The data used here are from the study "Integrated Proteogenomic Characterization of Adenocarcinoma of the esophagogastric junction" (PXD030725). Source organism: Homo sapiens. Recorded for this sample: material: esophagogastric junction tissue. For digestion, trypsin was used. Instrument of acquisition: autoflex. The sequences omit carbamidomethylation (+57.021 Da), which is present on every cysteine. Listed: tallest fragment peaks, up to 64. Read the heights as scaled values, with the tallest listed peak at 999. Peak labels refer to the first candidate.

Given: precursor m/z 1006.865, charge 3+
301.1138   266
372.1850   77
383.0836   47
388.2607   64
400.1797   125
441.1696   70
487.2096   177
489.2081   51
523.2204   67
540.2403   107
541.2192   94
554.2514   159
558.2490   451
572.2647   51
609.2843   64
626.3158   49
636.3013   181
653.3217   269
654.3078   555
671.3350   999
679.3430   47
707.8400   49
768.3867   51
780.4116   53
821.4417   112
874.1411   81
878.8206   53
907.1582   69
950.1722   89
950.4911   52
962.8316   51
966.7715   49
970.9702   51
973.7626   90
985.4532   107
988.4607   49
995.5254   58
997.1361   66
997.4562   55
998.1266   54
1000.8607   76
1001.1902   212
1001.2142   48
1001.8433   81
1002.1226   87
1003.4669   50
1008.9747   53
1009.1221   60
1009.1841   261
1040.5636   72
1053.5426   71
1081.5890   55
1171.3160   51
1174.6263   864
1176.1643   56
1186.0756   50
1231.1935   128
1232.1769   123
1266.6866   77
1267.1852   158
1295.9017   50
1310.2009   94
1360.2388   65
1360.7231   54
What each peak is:
* 1174.6263 = y22²⁺
* 1266.6866 = y24²⁺
* 1310.2009 = y25²⁺
* 301.1138 = b3
* 400.1797 = b4
* 487.2096 = b5
* 558.2490 = b6
* 671.3350 = b7
* 768.3867 = b8
* 540.2403 = b6-H2O
* 541.2192 = b6-NH3
* 653.3217 = b7-H2O
* 654.3078 = b7-NH3
* 372.1850 = a4
* 1000.8607 = precursor-H2O³⁺
* 1001.1902 = precursor-NH3³⁺
* 1267.1852 = y24²⁺ 13C
Proposed sequence: GNEVSALPATLDSLSIHQLAAQGELDQLK
Chance of being right: 0.90
Mods: none; Formula: C130H216N36O46; Calculated monoisotopic mass: 3017.5669 Da; Bond coverage: 6 of 28; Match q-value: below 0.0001; Protein match: DNA-binding protein RFXANK (RFXANK, O14593); Location: 79-107